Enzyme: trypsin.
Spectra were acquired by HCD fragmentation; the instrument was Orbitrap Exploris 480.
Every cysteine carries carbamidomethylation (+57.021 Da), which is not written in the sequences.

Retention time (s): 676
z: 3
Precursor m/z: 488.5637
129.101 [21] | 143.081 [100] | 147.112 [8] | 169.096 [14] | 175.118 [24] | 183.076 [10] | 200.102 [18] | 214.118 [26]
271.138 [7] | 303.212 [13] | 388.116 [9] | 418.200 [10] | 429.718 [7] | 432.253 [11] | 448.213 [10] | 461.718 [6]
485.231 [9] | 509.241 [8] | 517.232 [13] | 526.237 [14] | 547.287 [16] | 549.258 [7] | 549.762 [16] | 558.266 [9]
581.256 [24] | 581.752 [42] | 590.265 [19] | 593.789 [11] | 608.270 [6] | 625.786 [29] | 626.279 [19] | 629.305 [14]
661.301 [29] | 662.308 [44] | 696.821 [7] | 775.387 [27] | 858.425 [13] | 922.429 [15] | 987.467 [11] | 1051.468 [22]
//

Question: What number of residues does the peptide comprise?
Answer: 13 residues long.

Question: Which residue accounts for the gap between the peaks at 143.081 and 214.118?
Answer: Observed 71.037, residue mass 71.037, matched to alanine (A).

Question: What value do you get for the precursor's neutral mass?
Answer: Mass (neutral) 1462.669 Da, computed as (m/z − 1.00728) × 3.

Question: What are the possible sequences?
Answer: AAAAQEM(ox)IDDEKR - 0.99

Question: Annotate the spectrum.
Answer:
y1 175.118
y2 303.212
y3 432.253
y4 547.287
y5 662.308
y6 775.387
y7 922.429
y7^2 461.718
y8 1051.468
y8^2 526.237
y9^2 590.265
y10^2 625.786
y11^2 661.301
y12^2 696.821
b2 143.081
b3 214.118
y7-CH4SO 858.425
y7-CH4SO^2 429.718
y8-CH4SO 987.467
y8-H2O^2 517.232
y9-CH4SO^2 558.266
y9-H2O^2 581.256
y9-NH3^2 581.752
y10-CH4SO^2 593.789
y11-CH4SO^2 629.305
internal AQ 200.102
internal AAQ 271.138

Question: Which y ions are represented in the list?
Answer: y1, y2, y3, y4, y5, y6, y7, y8, y9, y10, y11 and y12.